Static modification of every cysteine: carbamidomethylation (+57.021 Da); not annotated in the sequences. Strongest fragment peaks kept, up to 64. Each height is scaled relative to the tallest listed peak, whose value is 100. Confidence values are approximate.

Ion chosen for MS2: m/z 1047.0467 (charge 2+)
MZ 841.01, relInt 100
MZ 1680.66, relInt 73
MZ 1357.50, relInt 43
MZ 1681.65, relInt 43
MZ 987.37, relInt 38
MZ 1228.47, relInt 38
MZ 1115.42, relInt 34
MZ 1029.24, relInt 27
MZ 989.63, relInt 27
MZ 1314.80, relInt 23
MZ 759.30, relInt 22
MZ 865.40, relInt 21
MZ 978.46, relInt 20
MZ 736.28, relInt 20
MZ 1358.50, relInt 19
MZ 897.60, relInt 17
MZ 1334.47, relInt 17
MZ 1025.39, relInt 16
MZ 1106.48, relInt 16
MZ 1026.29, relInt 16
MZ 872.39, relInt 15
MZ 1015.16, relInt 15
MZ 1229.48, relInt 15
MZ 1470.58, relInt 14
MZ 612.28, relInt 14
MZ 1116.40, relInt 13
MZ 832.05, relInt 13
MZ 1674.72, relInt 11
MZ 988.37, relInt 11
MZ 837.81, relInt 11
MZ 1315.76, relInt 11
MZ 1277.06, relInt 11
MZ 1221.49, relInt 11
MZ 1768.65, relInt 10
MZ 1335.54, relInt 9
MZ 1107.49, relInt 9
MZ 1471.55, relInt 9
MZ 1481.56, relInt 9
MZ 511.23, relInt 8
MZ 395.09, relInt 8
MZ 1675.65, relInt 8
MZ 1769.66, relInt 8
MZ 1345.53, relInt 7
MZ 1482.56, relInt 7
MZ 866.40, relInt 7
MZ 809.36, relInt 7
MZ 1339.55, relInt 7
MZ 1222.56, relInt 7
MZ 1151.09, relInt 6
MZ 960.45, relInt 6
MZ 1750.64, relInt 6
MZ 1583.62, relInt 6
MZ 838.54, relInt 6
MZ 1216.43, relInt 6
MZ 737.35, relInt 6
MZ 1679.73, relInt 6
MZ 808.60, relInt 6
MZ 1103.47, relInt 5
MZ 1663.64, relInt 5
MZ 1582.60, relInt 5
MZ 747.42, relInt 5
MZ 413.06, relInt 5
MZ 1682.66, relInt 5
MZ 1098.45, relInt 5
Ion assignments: b_4-H2O (395.09), b_4 (413.06), y_5 (511.23), y_6 (612.28), b_7 (736.28), b_7 isotope (737.35), y_7 (759.30), y_15-H2O++ (832.05), y_15++ (841.01), b_8 (865.40), b_8 isotope (866.40), y_8 (872.39), y_16++ (897.60), b_9-H2O (960.45), b_9 (978.46), y_9 (987.37), y_9 isotope (988.37), y_18++ (989.63), y_10-NH3 (1098.45), b_10 (1106.48), b_10 isotope (1107.49), y_10 (1115.42), y_10 isotope (1116.40), b_11 (1221.49), b_11 isotope (1222.56), y_11 (1228.47), y_11 isotope (1229.48), b_12 (1334.47), b_12 isotope (1335.54), y_12-H2O (1339.55), y_12 (1357.50), y_12 isotope (1358.50), y_13 (1470.58), y_13 isotope (1471.55), b_13 (1481.56), b_13 isotope (1482.56), b_14 (1582.60), y_14 (1583.62), y_15 (1680.66), y_15 isotope (1681.65), b_16-H2O (1750.64), b_16 (1768.65), b_16 isotope (1769.66)
Proposed sequence: DPSLPLLELQDIM(+15.99)TSVSGR(+6.02), 0.99
Modified residues: oxidation on M13 and a heavy SILAC label on R19 | Formula: C83[13C]6H151N23O32S | Mass error: -1.4 ppm | Explained intensity: 79% | Bonds covered: 14 of 18 | Source protein: Acetyl-CoA carboxylase 1 (ACACA, Q13085) | Position in protein: 891-909 | Taxon: Homo sapiens | Measured neutral mass: 2092.079 Da

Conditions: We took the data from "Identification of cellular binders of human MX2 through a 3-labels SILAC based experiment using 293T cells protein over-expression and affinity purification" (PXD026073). The sample is from Homo sapiens. The sample: strain: 293T; material: cell lysate; extract: streptavidin affinity purification. Protease for the digest: trypsin. Which instrument? LTQ Orbitrap Velos. Low-resolution MS/MS; allow 0.5 m/z on fragment masses.